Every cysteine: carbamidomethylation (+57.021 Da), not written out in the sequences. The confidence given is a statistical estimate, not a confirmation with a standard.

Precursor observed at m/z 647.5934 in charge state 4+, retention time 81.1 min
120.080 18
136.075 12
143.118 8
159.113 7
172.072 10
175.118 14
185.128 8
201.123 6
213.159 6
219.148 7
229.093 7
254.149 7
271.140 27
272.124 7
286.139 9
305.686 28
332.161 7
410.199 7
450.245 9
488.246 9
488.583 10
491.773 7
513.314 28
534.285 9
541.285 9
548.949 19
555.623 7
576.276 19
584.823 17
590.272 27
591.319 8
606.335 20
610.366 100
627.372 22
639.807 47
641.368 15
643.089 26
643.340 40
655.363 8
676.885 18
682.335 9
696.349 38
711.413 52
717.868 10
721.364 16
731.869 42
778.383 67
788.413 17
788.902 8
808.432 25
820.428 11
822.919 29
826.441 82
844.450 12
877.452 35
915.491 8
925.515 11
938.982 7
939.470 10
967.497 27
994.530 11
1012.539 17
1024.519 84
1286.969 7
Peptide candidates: {"RIKT(ph)EDGEGIVIALSVDTPPAAVR": "75%"}
Ions assigned:
ion	m/z
y1+ +R	175.12
y5+	513.31
y6+ +P	610.37
y6++	305.69
y7+ +T	711.41
y8+ +D	826.44
y9+ +V	925.52
y10+ +S	1012.54
b10++	590.27
b11++ +V	639.81
b12++ +I	696.35
b13++ +A	731.87
b13+++	488.25
b14++ +L	788.41
y8-H2O+	808.43
y10-H2O+	994.53
b10-H3PO4++	541.29
b15-H2O++	822.92
precursor-H2O++++	643.09
precursor-NH3++++	643.34
internal-IA	185.13
internal-LS	201.12
internal-IV	213.16
b13+++ isotope	488.58

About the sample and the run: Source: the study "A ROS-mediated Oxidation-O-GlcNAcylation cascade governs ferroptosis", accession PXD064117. The origin of the sample is Homo sapiens. The proteins were cleaved with trypsin. Acquisition details: instrument Orbitrap Fusion Lumos, fragmentation HCD.